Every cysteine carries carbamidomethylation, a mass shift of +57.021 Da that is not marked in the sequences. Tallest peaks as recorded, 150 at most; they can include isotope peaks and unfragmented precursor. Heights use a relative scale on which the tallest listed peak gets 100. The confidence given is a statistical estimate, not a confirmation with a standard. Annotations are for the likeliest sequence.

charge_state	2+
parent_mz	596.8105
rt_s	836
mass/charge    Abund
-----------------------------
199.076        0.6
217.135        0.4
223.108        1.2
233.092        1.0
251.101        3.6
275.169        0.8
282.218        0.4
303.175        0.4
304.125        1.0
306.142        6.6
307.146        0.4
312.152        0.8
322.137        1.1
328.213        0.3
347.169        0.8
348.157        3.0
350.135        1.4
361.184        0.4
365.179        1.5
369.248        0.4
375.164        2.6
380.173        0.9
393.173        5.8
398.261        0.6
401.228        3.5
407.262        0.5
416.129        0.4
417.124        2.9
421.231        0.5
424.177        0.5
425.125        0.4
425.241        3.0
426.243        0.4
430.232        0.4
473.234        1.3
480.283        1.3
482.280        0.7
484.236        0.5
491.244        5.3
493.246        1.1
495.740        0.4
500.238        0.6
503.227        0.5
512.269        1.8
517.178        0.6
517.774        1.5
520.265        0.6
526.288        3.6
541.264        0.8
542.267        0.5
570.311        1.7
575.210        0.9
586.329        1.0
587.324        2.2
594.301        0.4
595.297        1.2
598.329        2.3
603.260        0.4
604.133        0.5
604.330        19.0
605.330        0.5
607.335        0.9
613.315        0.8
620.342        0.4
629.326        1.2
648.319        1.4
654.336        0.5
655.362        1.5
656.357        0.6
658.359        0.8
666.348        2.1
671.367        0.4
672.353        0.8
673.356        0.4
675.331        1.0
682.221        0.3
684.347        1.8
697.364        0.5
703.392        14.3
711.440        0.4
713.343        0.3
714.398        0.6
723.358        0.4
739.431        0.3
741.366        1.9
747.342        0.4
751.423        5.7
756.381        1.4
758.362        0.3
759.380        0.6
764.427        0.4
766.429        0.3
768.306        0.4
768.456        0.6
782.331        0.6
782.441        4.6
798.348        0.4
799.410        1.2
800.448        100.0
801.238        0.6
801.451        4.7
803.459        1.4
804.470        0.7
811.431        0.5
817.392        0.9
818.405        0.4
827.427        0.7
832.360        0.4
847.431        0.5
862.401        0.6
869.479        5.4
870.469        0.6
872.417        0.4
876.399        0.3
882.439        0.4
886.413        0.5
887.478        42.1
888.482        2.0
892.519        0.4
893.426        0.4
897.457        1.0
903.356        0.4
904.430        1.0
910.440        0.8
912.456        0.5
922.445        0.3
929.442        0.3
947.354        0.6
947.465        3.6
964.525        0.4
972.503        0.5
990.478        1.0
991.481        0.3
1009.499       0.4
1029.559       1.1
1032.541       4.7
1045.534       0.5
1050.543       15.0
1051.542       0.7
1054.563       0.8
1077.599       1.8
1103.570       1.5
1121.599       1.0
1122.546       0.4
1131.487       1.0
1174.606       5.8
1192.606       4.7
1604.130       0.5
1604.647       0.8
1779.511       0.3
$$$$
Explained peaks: 275.17 y3, 491.24 y5, 604.33 y6, 703.39 y7, 800.45 y8, 887.48 y9, 1050.54 y10, 1121.60 y11, 306.14 b3, 393.17 b4, 817.39 b8, 473.23 y5-18, 782.44 y8-18, 869.48 y9-18, 870.47 y9-17, 1032.54 y10-18, 1103.57 y11-18, 375.16 b4-18, 799.41 b8-18, 365.18 a4, 223.11 int. YS-28, 233.09 int. YS-18, 251.10 int. YS, 322.14 int. AYS, 348.16 int. YSP, 425.24 int. PVLD, 526.29 int. PVLDT, 307.15 b3+i, 426.24 int. PVLD+i, 605.33 y6+i, 801.45 y8+i, 888.48 y9+i, 1051.54 y10+i
Sequence: AAYSPVLDTAGK
Assignment confidence: 99%
Calculated monoisotopic mass: 1191.6136 Da; Error: -6.0 ppm; Bonds covered: 9 of 11; Protein: Methyl-accepting chemotaxis protein McpR, putative (CC_2810, Q9A4M0); Location: 78-89; Order taken from the database: A10-K12

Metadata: Peptides were produced with trypsin as the protease. The spectra were recorded on timsTOF Pro.